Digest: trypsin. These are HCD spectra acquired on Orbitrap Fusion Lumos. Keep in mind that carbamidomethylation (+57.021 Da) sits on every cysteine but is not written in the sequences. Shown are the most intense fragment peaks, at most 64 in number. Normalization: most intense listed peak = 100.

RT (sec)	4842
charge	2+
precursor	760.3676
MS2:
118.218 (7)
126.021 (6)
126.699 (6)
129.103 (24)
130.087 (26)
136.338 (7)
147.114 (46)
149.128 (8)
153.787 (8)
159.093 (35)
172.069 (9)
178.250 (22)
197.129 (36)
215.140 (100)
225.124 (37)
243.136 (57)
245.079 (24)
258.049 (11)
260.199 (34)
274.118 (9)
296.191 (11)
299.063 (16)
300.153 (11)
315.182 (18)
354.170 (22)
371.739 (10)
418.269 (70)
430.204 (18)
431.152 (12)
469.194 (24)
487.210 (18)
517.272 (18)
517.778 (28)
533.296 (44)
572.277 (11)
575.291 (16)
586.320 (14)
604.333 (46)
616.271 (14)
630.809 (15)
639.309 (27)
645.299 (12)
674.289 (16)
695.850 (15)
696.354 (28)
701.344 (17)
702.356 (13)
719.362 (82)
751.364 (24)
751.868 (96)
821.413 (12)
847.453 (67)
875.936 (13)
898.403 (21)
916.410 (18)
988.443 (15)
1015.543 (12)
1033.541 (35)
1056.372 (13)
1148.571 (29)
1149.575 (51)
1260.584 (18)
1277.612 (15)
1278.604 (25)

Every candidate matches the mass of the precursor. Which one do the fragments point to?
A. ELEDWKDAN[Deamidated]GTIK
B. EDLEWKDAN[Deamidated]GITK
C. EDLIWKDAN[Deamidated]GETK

Final answer: A, ELEDWKDAN[Deamidated]GTIK. b and y ions that find a matching peak: 16 for A, 12 for B and 4 for C.

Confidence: 99%
Fragment assignments:
ion	m/z
y1-H2O	129.103
y1-NH3	130.087
y1	147.114
Imm-W	159.093
a2	215.140
b2-H2O	225.124
b2	243.136
internal ED	245.079
y2	260.199
internal WK	315.182
b3-H2O	354.170
y4	418.269
b4-H2O	469.194
b4	487.210
y9(2+)	517.272
y5	533.296
y6-H2O	586.320
y6	604.333
y11(2+)	639.309
y12(2+)	695.850
y7-H2O	701.344
y7	719.362
precursor-H2O(2+)	751.364
y8	847.453
b7-H2O	898.403
b7	916.410
y9	1033.541
y10	1148.571
y11-NH3	1260.584
y11	1277.612